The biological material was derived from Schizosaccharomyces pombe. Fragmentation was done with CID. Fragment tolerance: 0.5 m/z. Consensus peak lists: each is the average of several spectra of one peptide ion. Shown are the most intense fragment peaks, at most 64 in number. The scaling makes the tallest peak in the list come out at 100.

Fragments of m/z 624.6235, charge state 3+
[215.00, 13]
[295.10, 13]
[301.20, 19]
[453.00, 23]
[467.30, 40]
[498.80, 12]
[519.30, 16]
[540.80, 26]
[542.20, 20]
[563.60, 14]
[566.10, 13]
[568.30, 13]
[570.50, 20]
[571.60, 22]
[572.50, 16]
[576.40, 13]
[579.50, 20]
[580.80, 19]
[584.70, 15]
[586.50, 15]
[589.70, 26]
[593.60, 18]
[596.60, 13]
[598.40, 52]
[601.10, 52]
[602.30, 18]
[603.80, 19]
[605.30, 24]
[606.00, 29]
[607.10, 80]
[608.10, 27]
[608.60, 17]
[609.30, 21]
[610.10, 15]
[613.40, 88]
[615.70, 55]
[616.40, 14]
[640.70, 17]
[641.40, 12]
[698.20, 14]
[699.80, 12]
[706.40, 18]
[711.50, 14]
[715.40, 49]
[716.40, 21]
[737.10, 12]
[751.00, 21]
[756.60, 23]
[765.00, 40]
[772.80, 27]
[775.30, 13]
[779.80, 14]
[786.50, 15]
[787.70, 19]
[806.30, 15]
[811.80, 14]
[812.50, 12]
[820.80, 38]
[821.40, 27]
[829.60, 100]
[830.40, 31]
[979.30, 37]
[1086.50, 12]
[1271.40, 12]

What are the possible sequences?
DVETFAEFFANPNSQR
Chance of being right: 0.99
Alternatives: n/a

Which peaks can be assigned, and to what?
b2+ (215.00) | y5++ (301.20) | y8++ (467.30) | y9++ (540.80) | b10-H2O++ (570.50) | b10++ (579.50) | y5+ (601.10) | y10++ (605.30) | y11++ (640.70) | y6+ (715.40) | y6+ isotope (716.40) | y13++ (765.00) | y7+ (786.50) | y14++ (829.60) | b9+ (1086.50) | b11+ (1271.40)

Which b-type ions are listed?
b2, b9, b10 and b11.